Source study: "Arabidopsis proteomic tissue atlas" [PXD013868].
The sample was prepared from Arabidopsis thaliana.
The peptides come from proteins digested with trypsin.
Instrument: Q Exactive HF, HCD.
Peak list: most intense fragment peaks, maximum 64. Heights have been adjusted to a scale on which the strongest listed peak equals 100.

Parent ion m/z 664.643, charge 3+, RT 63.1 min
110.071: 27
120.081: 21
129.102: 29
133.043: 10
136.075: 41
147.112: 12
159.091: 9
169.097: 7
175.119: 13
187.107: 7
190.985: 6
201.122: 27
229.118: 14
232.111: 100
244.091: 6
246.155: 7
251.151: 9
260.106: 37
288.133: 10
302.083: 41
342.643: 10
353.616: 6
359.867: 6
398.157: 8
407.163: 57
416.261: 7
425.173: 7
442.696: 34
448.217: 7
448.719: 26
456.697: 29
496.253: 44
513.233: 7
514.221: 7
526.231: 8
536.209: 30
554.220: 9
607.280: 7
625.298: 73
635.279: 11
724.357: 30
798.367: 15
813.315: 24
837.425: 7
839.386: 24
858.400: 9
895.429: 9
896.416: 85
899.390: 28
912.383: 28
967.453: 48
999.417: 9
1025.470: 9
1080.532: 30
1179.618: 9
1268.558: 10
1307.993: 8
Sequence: C[+57.0215]VETGHEVLAGDVESYAR [high]
Share of listed intensity explained: 68%
Backbone bonds with an ion: 12 of 17
Precursor neutral mass: 1990.907 Da
Residues whose order the peaks leave open: C1-V2, E3-H6, S15-Y16
Peaks accounted for:
ion	m/z
imm(H)	110.071
a1+	133.043
imm(Y)	136.075
y1+	175.119
internal VE-CO	201.122
internal VE	229.118
a2+	232.111
internal AGD	244.091
y2+	246.155
b2+	260.106
b6++	342.643
b7-H2O++	398.157
b7++	407.163
b8++	456.697
y4+	496.253
b9++	513.233
y5-H2O+	607.280
y5+	625.298
y6+	724.357
b7+	813.315
y7+	839.386
y16-NH3++	858.400
y8+	896.416
b8+	912.383
y9+	967.453
b9+	1025.470
y10+	1080.532
y11+	1179.618
b12+	1268.558